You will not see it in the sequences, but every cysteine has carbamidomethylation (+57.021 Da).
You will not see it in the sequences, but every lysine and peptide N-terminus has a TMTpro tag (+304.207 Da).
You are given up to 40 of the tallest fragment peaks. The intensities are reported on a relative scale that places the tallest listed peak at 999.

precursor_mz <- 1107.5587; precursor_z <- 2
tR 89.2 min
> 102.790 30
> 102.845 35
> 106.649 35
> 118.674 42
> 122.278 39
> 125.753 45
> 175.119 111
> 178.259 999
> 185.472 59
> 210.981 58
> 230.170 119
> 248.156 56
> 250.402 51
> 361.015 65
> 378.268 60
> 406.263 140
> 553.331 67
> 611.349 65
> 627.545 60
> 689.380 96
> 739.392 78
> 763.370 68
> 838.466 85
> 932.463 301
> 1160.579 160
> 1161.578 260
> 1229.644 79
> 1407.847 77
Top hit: TFGEVTDLDNEVNGMLR, 99%
Elemental formula: C88[13C]7H153N23[15N]2O33S
Mass error: +3.1 ppm
Explained intensity: 33%
Bond coverage: 8 of 16
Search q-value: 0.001
Observed mass: 2213.103 Da
Residues the ladder does not order: G3-E4, T6-D7, L8-D9, N10-E11, V12-L16
Marked peaks: y1 at 175.119, a1 at 378.268, b1 at 406.263, b2 at 553.331, y6 at 689.380, b4 at 739.392, b5 at 838.466, y8 at 932.463, y10 at 1160.579

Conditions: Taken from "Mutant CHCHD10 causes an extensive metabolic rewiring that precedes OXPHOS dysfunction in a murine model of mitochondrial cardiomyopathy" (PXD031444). Sample origin: Mus musculus. Conditions of this sample: material: heart. The sample was digested using trypsin. Measured on Orbitrap Fusion Lumos (HCD).